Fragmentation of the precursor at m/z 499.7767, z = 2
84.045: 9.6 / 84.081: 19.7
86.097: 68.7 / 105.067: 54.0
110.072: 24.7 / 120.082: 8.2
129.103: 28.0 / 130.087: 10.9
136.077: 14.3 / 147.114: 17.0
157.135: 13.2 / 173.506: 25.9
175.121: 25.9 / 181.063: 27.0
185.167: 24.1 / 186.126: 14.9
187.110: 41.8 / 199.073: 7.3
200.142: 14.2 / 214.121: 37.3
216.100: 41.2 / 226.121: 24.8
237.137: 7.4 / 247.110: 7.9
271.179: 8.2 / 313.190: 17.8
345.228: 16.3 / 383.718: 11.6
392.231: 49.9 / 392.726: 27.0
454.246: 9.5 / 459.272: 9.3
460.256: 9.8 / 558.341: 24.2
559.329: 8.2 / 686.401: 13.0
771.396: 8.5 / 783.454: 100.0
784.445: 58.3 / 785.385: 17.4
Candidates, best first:
1) SQPQVNGIR	0.99
Calculated monoisotopic mass: 997.5305 Da
Error: +8.4 ppm
Share of listed intensity explained: 40%
Cleavages seen: 6 of 8
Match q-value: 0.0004
Residues the ladder does not order: S1-Q2, G7-I8
Peak labels: y1 (175.12), y3 (345.23), y4 (459.27), y5 (558.34), y6 (686.40), y7 (783.45), y7^2 (392.23), b2 (216.10), y2-17 (271.18), y7-17^2 (383.72), b2-17 (199.07), imm Q-17 (84.05), imm L/I (86.10)

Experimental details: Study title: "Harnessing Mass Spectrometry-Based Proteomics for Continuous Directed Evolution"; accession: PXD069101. The origin of the sample is Saccharomyces cerevisiae. Sample details: method: nano C18 LC, Orbitrap Fusion DDA, label-free. Proteolytic enzyme: trypsin. How were the ions fragmented? By HCD.